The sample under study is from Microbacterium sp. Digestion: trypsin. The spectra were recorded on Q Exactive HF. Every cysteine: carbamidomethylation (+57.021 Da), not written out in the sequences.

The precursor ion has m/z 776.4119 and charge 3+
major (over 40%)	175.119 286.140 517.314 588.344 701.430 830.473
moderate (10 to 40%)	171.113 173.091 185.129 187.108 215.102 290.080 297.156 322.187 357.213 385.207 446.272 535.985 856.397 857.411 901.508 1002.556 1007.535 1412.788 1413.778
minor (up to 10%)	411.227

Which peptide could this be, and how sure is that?
1) GLDVICEKPLAETAEIAATVAR (very strong)

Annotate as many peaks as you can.
175.119 [y1], 446.272 [y4], 517.314 [y5], 588.344 [y6], 701.430 [y7], 830.473 [y8], 901.508 [y9], 1002.556 [y10], 171.113 [b2], 286.140 [b3], 385.207 [b4], 357.213 [a4], 173.091 [TA internal], 185.129 [LA internal], 187.108 [DV-CO internal], 215.102 [DV internal], 290.080 [CE internal], 411.227 [PLAE internal]

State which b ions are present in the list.
b2, b3 and b4.

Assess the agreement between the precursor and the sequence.
The calculated m/z comes out at 776.4140, for an error of -2.7 ppm.

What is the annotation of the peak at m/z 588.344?
The peak at m/z 588.344 belongs to y6, i.e. the last 6 residues (AATVAR), charge 1+.